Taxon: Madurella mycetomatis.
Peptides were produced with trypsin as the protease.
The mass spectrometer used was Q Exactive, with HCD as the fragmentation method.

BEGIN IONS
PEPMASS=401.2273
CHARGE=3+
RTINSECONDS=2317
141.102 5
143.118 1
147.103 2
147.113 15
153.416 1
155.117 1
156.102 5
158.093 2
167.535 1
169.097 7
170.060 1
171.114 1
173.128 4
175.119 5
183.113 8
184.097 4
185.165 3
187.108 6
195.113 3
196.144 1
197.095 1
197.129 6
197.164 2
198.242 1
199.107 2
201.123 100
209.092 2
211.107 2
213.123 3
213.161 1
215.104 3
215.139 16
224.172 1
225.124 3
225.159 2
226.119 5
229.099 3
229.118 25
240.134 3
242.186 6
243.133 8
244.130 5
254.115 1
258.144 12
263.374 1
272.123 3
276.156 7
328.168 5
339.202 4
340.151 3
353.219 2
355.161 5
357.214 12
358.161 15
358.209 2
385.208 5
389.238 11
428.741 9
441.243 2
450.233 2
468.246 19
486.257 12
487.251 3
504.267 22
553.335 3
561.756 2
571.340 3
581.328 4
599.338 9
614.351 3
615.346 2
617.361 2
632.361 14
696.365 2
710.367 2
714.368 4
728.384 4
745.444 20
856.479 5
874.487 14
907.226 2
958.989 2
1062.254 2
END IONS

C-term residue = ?
K (lysine).

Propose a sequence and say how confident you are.
VDLELKDLEK
Estimated confidence: 99%
Could also be: none found

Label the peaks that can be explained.
147.11: y1 | 276.16: y2 | 389.24: y3 | 504.27: y4 | 632.36: y5 | 745.44: y6 | 874.49: y7 | 215.10: b2 | 258.14: y2-H2O | 486.26: y4-H2O | 614.35: y5-H2O | 856.48: y7-H2O | 428.74: y7-H2O(2+) | 187.11: a2 | 340.15: DLE-H2O internal | 357.21: LKD internal | 358.16: DLE internal